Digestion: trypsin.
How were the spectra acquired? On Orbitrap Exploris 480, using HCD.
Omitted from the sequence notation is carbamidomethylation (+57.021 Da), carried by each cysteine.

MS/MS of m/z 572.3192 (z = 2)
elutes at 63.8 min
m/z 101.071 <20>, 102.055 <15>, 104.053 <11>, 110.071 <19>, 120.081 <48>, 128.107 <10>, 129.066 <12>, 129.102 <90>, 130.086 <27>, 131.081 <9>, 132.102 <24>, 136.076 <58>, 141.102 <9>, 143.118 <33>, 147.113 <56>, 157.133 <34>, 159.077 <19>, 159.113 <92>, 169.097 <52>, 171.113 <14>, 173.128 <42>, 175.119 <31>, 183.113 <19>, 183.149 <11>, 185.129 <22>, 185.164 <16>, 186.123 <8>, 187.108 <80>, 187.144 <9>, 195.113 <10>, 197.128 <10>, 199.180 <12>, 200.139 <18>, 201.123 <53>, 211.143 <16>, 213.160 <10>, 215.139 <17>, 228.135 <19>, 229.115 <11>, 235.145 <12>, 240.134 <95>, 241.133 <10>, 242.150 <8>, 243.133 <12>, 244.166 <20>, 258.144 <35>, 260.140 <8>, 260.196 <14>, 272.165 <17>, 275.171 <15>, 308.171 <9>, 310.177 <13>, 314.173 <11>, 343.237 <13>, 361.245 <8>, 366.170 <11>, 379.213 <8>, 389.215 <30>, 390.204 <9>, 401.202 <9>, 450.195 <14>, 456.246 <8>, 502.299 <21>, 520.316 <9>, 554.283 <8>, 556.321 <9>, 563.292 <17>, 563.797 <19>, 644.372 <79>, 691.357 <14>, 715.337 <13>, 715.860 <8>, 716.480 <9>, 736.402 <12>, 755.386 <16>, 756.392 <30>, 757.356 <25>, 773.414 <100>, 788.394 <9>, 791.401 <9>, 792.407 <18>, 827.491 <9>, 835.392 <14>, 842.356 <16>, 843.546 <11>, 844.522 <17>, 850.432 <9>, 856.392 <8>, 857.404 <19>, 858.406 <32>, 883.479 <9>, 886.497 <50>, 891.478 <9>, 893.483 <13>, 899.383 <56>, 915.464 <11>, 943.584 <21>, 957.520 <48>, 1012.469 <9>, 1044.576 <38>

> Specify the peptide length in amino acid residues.
The peptide has 12 residues.

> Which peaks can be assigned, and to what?
147.113 is y1, 275.171 is y3, 389.215 is y4, 502.299 is y5, 644.372 is y7, 773.414 is y8, 886.497 is y9, 1044.576 is y11, 187.108 is b2, 258.144 is b3, 129.102 is y1-H2O, 130.086 is y1-NH3, 200.139 is y2-H2O, 201.123 is y2-NH3, 314.173 is y7-NH3(2+), 756.392 is y8-NH3, 169.097 is b2-H2O, 240.134 is b3-H2O, 159.113 is a2, 101.071 is int(GA-CO), 129.066 is int(GA), 131.081 is int(SA-CO), 157.133 is int(AL-CO), 159.077 is int(SA), 185.129 is int(AL), 215.139 is int(LE-CO), 228.135 is int(IN), 243.133 is int(LE), 401.202 is int(SALE), 102.055 is imm. E

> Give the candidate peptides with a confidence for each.
VSALEAAINGAK (confidence 0.90)